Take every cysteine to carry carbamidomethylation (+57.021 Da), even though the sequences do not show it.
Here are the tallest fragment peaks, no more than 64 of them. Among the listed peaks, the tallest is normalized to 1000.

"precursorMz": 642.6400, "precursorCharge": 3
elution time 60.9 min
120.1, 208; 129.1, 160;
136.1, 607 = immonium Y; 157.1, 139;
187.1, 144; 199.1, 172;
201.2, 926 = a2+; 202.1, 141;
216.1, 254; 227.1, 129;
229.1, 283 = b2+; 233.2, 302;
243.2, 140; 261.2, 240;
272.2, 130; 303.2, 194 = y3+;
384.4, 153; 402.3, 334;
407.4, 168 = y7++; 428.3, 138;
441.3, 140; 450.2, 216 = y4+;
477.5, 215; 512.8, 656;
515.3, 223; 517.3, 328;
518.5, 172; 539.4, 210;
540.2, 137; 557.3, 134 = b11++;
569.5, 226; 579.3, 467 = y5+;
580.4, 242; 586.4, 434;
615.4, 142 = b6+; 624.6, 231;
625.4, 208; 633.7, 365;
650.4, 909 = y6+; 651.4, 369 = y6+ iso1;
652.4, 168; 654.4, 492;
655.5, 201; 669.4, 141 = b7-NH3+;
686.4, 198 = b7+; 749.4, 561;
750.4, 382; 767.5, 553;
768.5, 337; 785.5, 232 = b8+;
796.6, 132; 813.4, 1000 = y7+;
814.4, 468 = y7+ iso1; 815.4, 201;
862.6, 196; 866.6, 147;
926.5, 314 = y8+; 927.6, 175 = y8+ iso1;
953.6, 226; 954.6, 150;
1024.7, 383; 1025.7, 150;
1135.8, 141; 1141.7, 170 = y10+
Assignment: DISQNGAVSQLYAEM(ox)AGR (0.99)
Calculated mass: 1924.8949 Da
Error: +1.7 ppm
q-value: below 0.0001
Stretches of unproven order: D1-I2, S3-G6, S9-Q10, A16-R18

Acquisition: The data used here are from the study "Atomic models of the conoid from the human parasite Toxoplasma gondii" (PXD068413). Biological source: Toxoplasma gondii. Digest: trypsin. What were the spectra measured on? Orbitrap Eclipse. Low-resolution MS/MS; allow 0.5 m/z on fragment masses.